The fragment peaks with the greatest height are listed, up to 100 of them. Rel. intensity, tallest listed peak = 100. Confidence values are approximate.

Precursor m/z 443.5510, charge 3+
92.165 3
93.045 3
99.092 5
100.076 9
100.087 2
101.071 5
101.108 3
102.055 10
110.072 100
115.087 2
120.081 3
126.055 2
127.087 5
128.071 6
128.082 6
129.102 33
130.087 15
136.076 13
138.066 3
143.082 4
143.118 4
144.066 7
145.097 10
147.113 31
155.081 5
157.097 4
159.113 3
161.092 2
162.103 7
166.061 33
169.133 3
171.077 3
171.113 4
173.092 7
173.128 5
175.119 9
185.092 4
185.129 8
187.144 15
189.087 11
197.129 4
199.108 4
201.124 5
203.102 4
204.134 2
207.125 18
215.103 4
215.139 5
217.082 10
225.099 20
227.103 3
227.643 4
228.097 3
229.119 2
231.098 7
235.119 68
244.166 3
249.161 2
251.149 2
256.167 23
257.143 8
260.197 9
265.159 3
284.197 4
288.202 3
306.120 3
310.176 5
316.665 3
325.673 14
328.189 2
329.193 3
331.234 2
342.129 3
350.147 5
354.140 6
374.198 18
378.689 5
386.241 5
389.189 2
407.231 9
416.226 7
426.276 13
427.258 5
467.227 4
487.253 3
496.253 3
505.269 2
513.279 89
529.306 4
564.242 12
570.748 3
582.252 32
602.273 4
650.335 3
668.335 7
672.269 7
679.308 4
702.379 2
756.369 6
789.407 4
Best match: HSELDPHPSGPR (prob. 0.99)
Modifications: none
Monoisotopic mass: 1327.6269 Da
Share of listed intensity explained: 38%
Protein: Syntaphilin (Snph, Q80U23)
Residues: 346-357
Species: Mus musculus
Observed mass: 1327.631 Da
Order not shown by the fragments: H1-S2, G10-P11
Fragment ions:
102.055,imm. E
110.072,imm. H
175.119,y1
225.099,b2
257.143,y5(2+)
316.665,y6-H2O(2+)
325.673,y6(2+)
329.193,y3
350.147,int. DPH
354.140,b3
374.198,y7(2+)
416.226,y4
467.227,b4
496.253,y5-NH3
513.279,y5
564.242,b5-H2O
582.252,b5
650.335,y6
679.308,b6

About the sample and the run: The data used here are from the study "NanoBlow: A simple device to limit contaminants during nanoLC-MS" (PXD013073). The analysed material came from Mus musculus. Sample details: material: brain tryptic digest; dose: 100 ng peptide injected. The sample was digested using trypsin. The measurements used Q Exactive as the mass spectrometer and HCD for fragmentation.